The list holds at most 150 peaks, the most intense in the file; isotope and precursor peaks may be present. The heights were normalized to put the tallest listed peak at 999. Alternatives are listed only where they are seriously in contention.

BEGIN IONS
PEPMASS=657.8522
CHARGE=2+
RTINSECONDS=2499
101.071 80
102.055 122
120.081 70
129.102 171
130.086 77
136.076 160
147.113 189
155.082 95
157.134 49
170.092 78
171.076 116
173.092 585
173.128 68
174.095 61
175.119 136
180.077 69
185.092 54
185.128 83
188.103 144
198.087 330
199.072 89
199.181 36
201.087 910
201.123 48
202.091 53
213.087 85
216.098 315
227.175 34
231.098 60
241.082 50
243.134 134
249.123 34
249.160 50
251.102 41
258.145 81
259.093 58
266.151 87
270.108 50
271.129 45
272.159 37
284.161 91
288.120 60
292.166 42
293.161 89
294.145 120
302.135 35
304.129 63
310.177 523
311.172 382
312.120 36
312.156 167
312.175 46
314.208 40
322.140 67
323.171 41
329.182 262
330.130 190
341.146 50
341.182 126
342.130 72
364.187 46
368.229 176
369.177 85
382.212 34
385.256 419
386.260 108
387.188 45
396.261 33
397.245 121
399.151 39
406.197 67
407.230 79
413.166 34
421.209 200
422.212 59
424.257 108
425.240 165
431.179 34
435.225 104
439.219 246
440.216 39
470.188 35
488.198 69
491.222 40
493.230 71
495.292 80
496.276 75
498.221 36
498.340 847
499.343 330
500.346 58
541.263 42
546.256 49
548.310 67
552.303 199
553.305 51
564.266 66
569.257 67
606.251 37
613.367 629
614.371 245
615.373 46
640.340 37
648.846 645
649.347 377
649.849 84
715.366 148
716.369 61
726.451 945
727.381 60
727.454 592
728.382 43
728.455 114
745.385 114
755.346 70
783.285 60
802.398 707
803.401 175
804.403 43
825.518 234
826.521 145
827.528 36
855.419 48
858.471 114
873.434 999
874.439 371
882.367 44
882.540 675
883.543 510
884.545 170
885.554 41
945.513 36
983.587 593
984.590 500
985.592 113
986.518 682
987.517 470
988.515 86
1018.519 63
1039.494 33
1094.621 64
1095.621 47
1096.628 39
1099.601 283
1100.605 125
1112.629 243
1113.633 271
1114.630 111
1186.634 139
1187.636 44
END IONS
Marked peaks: y1 +K = 147.113, y2 +Y = 310.177, y3 +E = 439.219, y4 +I = 552.303, y5 +Y = 715.366, y6 +S = 802.398, y7 +A = 873.434, y8 +L = 986.518, y9 +I = 1099.601, y10 +S = 1186.634, b2 +QS = 216.098, b3 +I = 329.182, y1-H2O = 129.102, y1-NH3 = 130.086, y2-H2O = 292.166, y3-H2O = 421.209, y7-H2O = 855.419, b2-H2O = 198.087, b2-NH3 = 199.072, b3-H2O = 311.172, b3-NH3 = 312.156, b4-H2O = 424.257, b4-NH3 = 425.240, b5-H2O = 495.292, b5-NH3 = 496.276, b7-H2O = 745.385, b8-H2O = 858.471, a1 = 101.071, a2 = 188.103, precursor-H2O^2 = 648.846, int. LA-CO = 157.134, int. SI-CO = 173.128, int. LA = 185.128, int. IL-CO = 199.181, int. SI = 201.123, int. IL = 227.175, int. IE = 243.134, int. SY = 251.102, int. LAS = 272.159, int. ASY-H2O = 304.129, int. SIL = 314.208, int. ASY = 322.140, int. SYI = 364.187, int. YIE = 406.197, int. LASY = 435.225, int. SYIE = 493.230, int. YIEY = 569.257, immonium E = 102.055, immonium Y = 136.076, b3-H2O iso1 = 312.175, y3-H2O iso1 = 422.212, y4 iso1 = 553.305, precursor-H2O^2 iso1 = 649.347, precursor-H2O^2 iso2 = 649.849, y5 iso1 = 716.369, y6 iso1 = 803.401, y6 iso2 = 804.403, y7 iso1 = 874.439, y8 iso1 = 987.517, y8 iso2 = 988.515, y9 iso1 = 1100.605, y10 iso1 = 1187.636
Proposed sequence: QSILASYIEYK, secure
PTMs: none; Molecular formula: C61H95N13O19; Mass error: +2.4 ppm; Share of listed intensity explained: 45%; Cleavages seen: 10 of 10; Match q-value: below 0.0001; Precursor neutral mass: 1313.690 Da; Order not fixed by the main ion series: none
Probably co-isolated: AEETGVIDLPLR, 2+, precursor 656.86. Ions: y1 = 175.119, b2 = 201.087, b3 = 330.130, y3 = 385.256, b4 = 431.179, b5 = 488.198, y4 = 498.340, y5 = 613.367, y6 = 726.451, y7 = 825.518, y8 = 882.540, y9 = 983.587, y10 = 1112.629

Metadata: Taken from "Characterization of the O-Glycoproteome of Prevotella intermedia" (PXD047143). Origin (species): Prevotella intermedia ATCC 25611 = DSM 20706. Recorded for this sample: strain: ATCC 25611. Digestion protease: trypsin. The data come from Orbitrap Fusion Lumos.